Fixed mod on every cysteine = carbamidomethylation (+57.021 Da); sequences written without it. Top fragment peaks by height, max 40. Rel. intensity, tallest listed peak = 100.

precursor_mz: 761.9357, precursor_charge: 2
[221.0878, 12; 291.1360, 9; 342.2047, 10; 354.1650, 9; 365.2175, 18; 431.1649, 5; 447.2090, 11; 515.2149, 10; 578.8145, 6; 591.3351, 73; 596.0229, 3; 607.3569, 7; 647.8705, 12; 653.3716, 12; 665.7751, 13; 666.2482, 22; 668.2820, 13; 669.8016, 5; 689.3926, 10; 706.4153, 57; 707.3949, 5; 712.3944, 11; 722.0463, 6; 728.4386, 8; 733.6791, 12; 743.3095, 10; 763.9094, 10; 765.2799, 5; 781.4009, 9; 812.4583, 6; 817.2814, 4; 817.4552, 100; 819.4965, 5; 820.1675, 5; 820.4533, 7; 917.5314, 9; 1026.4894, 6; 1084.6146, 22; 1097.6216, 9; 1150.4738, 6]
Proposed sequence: IDLPPAVPPPPNAPK
Match confidence: 85%
Lower-ranked matches: none
Formula: C72H115N17O19
Error: +0.9 ppm
Bond coverage: 5 of 14
Precursor neutral mass: 1521.857 Da
Order not fixed by the main ion series: I1-D2, P5-A6, P8-K15
Peaks accounted for: {"b3": 342.20, "internal PPAV": 365.22, "y12++": 591.34, "b6": 607.36, "y13++": 647.87, "b7": 706.42, "y8": 817.46, "y11": 1084.61}

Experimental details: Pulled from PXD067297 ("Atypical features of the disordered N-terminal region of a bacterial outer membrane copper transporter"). The material is from Caulobacter vibrioides NA1000. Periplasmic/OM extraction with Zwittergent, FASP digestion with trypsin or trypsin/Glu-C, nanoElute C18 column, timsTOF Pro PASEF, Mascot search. The sample: strain: NA1000; medium: PYE. The digesting enzyme was trypsin. Analysis was carried out on timsTOF Pro.